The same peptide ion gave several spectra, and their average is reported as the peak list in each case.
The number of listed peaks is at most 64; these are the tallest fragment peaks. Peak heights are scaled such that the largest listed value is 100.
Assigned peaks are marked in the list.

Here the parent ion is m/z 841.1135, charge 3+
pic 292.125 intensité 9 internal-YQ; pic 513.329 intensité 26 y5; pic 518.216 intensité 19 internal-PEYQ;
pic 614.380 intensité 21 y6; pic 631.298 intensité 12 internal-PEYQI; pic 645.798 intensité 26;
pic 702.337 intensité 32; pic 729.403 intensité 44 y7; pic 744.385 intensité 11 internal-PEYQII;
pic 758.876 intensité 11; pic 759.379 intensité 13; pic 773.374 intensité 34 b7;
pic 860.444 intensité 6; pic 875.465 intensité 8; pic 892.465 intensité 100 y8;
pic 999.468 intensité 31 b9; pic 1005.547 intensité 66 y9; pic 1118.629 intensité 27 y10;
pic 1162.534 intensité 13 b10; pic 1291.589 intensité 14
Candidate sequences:
#1 ILGIC[Carbamidomethyl]SEPEYQIILYDTPGVIK (0.90)
Modifications: carbamidomethylation on C5; Molecular formula: C116H185N25O35S; Intensity explained: 79%; Bonds covered: 9 of 21; Protein: GTPase ERA1, chloroplastic (ERA1, K7UTH7); Protein's organism: Zea mays; Residues the ladder does not order: I1-E7, P8-E9, Q11-I12, P18-K22

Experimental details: Derived from Zea mays. For these spectra the fragmentation method was CID.